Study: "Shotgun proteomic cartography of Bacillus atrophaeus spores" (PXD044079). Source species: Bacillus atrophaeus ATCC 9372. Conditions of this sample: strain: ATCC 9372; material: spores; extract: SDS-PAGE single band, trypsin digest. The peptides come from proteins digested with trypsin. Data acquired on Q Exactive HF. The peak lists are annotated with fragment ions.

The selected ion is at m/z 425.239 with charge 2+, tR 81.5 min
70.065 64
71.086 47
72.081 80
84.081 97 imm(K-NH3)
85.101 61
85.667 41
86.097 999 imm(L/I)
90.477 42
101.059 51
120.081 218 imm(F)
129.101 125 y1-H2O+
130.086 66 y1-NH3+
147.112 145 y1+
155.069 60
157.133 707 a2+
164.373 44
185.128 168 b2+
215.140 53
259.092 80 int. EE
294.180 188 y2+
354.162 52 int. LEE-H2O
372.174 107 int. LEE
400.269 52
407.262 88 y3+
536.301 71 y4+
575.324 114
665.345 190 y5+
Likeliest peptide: ALEELFK
Probability: 0.99
Modifications: none | Formula: C40H64N8O12 | Theoretical neutral mass: 848.4644 Da | Explained intensity: 82% | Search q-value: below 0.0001 | Source protein: YodJ (BATR1942_08505, A0ABN3ZAT1) | Position in protein: 153-159 | Species: Bacillus atrophaeus | Observed mass: 848.463 Da | Residues whose order the peaks leave open: A1-L2